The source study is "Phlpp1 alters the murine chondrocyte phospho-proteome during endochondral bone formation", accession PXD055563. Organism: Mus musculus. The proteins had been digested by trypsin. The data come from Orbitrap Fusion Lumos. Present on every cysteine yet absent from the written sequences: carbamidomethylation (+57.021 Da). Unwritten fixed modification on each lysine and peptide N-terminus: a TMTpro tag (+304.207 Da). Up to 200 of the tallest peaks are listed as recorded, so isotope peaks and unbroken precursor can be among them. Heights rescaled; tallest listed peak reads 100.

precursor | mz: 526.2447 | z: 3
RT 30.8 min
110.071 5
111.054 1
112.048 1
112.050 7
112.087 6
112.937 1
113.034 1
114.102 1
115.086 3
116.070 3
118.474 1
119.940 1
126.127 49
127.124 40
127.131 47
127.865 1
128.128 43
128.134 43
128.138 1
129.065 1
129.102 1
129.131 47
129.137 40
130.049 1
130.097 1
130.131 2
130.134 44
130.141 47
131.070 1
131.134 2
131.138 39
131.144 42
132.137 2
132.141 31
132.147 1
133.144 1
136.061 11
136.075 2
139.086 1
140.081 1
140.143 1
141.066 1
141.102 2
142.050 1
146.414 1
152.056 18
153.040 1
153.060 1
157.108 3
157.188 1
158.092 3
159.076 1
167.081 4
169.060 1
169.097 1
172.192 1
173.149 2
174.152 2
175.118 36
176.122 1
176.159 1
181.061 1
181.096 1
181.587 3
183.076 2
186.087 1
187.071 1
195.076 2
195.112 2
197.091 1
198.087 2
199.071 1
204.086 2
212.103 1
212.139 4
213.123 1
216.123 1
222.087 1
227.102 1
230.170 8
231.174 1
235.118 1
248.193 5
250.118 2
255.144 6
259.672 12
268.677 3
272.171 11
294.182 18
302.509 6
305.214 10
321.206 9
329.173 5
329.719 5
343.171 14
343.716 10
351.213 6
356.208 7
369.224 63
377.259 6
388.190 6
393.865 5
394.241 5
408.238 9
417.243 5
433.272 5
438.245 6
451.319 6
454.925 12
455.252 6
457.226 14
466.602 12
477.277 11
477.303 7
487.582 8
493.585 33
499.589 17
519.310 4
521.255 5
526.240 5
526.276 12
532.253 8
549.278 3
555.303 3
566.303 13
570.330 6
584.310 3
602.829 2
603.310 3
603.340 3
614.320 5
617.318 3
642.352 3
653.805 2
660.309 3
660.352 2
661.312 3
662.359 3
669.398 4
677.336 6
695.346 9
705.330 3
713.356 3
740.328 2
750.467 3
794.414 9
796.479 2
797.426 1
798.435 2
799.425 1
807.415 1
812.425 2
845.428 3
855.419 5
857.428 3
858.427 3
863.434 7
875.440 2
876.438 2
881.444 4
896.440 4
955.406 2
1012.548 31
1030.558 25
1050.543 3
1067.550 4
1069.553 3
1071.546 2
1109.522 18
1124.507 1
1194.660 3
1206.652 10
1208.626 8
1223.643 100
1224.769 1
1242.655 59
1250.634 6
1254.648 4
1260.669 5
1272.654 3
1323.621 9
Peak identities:
y1 175.118
y2 272.171
y3 369.224
b2^2 259.672
b3^2 343.171
b5^2 457.226
b6^2 521.255
y1-H2O 157.108
y1-NH3 158.092
y2-NH3 255.144
y3-H2O 351.213
y4-H3PO4 438.245
y5-H3PO4 566.303
y6-H3PO4 695.346
y7-H3PO4 794.414
b3-H3PO4^2 294.182
b4-H3PO4^2 343.716
b5-H3PO4^2 408.238
parent-H3PO4^3 493.585
parent^3 526.240
imm R-NH3 112.087
whole tag 305.214
reporter ion 126.127
reporter ion 127.124
reporter ion 127.131
reporter ion 128.128
reporter ion 128.134
reporter ion 128.138
reporter ion 129.131
reporter ion 129.137
reporter ion 130.131
reporter ion 130.134
reporter ion 130.141
reporter ion 131.134
reporter ion 131.138
reporter ion 131.144
reporter ion 132.137
reporter ion 132.141
reporter ion 132.147
reporter ion 133.144
y1 13C 176.122
Candidate: GRS(ph)VEQS(ph)PPR
Conf.: 99%
Modifications: phosphorylation on S3 and phosphorylation on S7 | Calculated mass: 1575.7132 Da | Error: -0.6 ppm | Explained intensity: 54% | Bond coverage: 7 of 9 | Source protein: Dapper homolog 3 (Dact3, Q0PHV7) | Species: Mus musculus | Measured neutral mass: 1575.712 Da | Order not shown by the fragments: G1-R2, V4-E5